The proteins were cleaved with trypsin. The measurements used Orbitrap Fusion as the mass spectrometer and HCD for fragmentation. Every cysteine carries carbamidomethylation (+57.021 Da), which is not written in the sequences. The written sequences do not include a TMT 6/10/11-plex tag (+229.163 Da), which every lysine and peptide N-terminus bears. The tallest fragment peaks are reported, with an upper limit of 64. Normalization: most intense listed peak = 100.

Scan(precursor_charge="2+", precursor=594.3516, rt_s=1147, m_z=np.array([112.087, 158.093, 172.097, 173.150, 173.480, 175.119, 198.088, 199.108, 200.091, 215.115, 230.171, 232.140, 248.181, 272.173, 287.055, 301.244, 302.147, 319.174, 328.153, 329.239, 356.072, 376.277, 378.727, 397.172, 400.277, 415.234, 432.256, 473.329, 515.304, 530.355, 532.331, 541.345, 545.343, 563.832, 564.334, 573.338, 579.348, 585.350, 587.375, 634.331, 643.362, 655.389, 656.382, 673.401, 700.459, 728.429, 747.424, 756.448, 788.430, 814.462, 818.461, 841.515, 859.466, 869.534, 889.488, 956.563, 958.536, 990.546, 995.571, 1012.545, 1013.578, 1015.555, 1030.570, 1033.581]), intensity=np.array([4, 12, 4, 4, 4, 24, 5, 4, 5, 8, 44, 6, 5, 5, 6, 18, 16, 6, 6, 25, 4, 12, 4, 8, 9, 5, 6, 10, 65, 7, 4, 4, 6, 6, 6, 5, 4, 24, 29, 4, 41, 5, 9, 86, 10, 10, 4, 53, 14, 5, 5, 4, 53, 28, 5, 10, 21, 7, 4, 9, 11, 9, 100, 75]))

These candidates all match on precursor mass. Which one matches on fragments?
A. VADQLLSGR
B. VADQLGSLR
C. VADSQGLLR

VADQLLSGR (A). b and y ions matched to peaks: 16 for A, 12 for B and 8 for C.

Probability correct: 0.99
Fragment matches: y1 = 175.119, y2 = 232.140, y3 = 319.174, y4 = 432.256, y5 = 545.343, y6 = 673.401, y7 = 788.430, y8 = 859.466, b1 = 329.239, b2 = 400.277, b3 = 515.304, b4 = 643.362, b5 = 756.448, b6 = 869.534, b7 = 956.563, b8 = 1013.578, y1-NH3 = 158.093, y2-NH3 = 215.115, y3-NH3 = 302.147, y4-NH3 = 415.234, y6-H2O = 655.389, b8-H2O = 995.571, a1 = 301.244, prec-H2O(2+) = 585.350, R-NH3 immonium = 112.087, cleaved tag = 230.171